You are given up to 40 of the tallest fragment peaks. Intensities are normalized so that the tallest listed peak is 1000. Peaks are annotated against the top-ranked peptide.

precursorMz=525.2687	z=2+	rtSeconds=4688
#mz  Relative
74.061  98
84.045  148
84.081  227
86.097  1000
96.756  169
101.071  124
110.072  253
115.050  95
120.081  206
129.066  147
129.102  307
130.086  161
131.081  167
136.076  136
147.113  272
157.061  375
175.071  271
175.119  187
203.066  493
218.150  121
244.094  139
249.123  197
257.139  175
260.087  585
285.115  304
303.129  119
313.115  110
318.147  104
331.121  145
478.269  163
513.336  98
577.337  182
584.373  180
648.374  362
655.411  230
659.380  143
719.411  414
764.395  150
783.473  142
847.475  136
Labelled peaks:
mz,ion
147.11,y1 +K
218.15,y2 +A
478.27,y4 +M(+15.99)L
577.34,y5 +V
648.37,y6 +A
719.41,y7 +A
847.48,y9 +GA
203.07,b2 +SD
260.09,b3 +G
331.12,b4 +A
129.10,y1-H2O
130.09,y1-NH3
513.34,y5-CH4SO
584.37,y6-CH4SO
655.41,y7-CH4SO
783.47,y9-CH4SO
313.12,b4-H2O
175.07,a2
303.13,a4
101.07,int(GA-CO)
129.07,int(GA)
244.09,int(DGA)
318.15,int(AVM(+15.99))
84.08,immonium K-NH3
86.10,immonium L/I
Potential peptides:
- SDGAAAVM(+15.99)LAK (prob. 0.99)
PTMs: oxidation on M8
Chemical formula: C43H76N12O16S
Monoisotopic mass: 1048.5223 Da
Matched intensity: 69%
From protein: Uncharacterized protein (TRIADDRAFT_37427, B3RT97)

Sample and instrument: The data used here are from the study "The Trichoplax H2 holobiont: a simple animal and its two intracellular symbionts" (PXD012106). The material is from Trichoplax sp. H2. Digestion protease: trypsin. How were the spectra acquired? On Q Exactive, using HCD.